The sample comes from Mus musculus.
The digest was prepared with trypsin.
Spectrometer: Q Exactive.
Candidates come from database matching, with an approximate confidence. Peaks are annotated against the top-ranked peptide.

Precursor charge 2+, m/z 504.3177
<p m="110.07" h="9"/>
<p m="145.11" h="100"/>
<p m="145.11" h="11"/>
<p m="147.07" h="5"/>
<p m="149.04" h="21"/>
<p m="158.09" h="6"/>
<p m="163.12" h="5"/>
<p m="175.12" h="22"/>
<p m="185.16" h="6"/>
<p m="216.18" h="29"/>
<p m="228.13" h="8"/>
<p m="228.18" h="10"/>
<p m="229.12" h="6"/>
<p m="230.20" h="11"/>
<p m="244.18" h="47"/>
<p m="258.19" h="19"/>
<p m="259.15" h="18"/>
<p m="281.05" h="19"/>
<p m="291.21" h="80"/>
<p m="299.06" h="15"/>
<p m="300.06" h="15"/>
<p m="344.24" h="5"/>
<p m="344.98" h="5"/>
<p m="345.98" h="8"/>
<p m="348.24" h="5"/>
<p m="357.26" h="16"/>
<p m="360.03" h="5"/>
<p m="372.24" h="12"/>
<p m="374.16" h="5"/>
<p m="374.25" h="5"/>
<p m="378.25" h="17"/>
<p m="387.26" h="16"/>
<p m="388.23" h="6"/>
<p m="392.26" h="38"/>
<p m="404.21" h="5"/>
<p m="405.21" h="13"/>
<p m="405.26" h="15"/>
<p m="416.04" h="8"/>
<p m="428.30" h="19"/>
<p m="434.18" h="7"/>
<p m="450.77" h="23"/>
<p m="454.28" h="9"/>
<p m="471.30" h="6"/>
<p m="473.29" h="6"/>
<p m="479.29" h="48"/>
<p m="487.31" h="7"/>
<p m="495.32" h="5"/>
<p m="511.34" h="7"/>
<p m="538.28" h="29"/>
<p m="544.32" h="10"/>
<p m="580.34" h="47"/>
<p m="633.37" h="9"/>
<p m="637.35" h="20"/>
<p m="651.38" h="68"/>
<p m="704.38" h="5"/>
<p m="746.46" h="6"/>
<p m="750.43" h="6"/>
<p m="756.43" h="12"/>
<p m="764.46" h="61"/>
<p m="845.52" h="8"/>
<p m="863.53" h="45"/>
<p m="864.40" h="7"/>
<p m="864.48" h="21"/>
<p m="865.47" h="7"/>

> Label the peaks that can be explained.
y1+ +K[iTRAQ4plex]	291.21
y2+ +T	392.26
y3+ +S	479.29
y4+ +T	580.34
y5+ +A	651.38
y6+ +I	764.46
b1+ +[iTRAQ4plex]-V	244.18
b2+ +I	357.26
b3+ +A	428.30
y2-H2O+	374.25
y5-H2O+	633.37
y6-H2O+	746.46
b4-H2O+	511.34
a1+	216.18
parent-H2O++	495.32
cleaved tag	145.11

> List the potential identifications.
* [iTRAQ4plex]-VIATSTK[iTRAQ4plex] | 85%
* [iTRAQ4plex]-VLATSTK[iTRAQ4plex] | 15%
The sequence fits with Ile and with Leu.

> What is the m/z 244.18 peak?
The peak at m/z 244.18 is the ion b1+, which here means the first residue (V), charge 1+.

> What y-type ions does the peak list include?
y1, y2, y3, y4, y5 and y6.

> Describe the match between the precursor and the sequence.
The calculated value is m/z 504.3206, and the resulting error is -5.7 ppm.

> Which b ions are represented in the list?
b1, b2 and b3.